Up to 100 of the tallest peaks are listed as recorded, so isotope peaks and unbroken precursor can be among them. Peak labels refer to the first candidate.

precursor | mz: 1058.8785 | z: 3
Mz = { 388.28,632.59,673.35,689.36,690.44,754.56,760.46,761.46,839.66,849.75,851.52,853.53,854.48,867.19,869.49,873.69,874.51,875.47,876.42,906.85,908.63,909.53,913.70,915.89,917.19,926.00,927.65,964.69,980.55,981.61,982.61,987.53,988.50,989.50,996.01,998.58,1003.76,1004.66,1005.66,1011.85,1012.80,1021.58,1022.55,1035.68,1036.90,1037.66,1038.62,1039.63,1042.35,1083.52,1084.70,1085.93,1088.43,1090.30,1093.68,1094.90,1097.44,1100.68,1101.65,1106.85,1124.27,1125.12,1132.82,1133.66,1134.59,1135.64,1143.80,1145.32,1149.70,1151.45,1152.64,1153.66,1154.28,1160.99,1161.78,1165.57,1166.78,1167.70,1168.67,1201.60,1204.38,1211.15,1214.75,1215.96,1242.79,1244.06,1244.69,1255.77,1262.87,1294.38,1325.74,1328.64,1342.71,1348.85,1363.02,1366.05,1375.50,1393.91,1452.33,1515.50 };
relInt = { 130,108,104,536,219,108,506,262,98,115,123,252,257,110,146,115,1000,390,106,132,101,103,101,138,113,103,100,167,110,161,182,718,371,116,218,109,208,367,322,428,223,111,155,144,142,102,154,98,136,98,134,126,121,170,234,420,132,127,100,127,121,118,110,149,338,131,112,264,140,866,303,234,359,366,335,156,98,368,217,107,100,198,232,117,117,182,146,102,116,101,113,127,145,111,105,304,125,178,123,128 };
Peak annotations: 874.51: y8; 1151.45: b21²⁺; 987.53: y9; 689.36: y6; 760.46: y7; 1094.90: b20²⁺; 875.47: y8 isotope; 988.50: y9 isotope; 1134.59: b11-NH3; 761.46: y7 isotope; 853.53: b7; 1214.75: y11; 690.44: y6 isotope; 1211.15: y23²⁺; 1342.71: y12; 1135.64: b11-NH3 isotope; 388.28: y3; 1100.68: y10; 917.19: b17²⁺; 1325.74: y12-NH3; 1101.65: y10 isotope
Rank 1: FLYDTNVGAGLP(ox)VIENLQNLLNAGDELQK
Estimated probability: 0.65
Not ruled out: none

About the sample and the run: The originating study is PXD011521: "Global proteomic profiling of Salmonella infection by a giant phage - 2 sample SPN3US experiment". Enzyme used for proteolysis: trypsin. Instrument of acquisition: LTQ Orbitrap Velos. Fragment masses are of low resolution, good to about 0.5 m/z.